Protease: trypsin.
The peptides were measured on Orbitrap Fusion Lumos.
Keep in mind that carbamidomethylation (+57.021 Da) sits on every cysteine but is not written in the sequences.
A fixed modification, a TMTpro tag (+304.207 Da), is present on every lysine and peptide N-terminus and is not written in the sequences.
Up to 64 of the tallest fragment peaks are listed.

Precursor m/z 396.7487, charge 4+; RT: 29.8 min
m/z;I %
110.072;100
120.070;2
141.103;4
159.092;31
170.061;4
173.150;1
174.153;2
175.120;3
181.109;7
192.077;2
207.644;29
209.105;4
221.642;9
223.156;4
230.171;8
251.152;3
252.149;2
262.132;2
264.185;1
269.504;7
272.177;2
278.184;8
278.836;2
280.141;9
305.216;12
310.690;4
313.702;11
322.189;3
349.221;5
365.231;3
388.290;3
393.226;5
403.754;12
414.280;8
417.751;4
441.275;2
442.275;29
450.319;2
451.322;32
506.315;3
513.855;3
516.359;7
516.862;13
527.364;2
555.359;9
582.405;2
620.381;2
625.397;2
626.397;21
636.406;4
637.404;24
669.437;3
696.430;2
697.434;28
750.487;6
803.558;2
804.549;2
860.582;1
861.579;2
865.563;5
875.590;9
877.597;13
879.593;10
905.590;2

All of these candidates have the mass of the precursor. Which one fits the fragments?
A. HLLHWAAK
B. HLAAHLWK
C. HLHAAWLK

Pick B, HLAAHLWK.

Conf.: confident
Explained peaks:
H immonium	110.072
y1	451.322
W immonium	159.092
b1	442.275
b4	697.434
y2	637.404
b3	626.397
intact tag	305.216
b3++	313.702
b1++	221.642
int(AAH)	280.141
b2	555.359
a1	414.280
b2++	278.184
int(AH-CO)	181.109
y3	750.487
b4++	349.221
int(LAAH)	393.226
int(HL-CO)	223.156
b5++	417.751
int(AH)	209.105
y2-NH3++	310.690
int(HL)	251.152
a4	669.437
int(AHL)	322.189
y2-NH3	620.381
b5+++	278.836
a2	527.364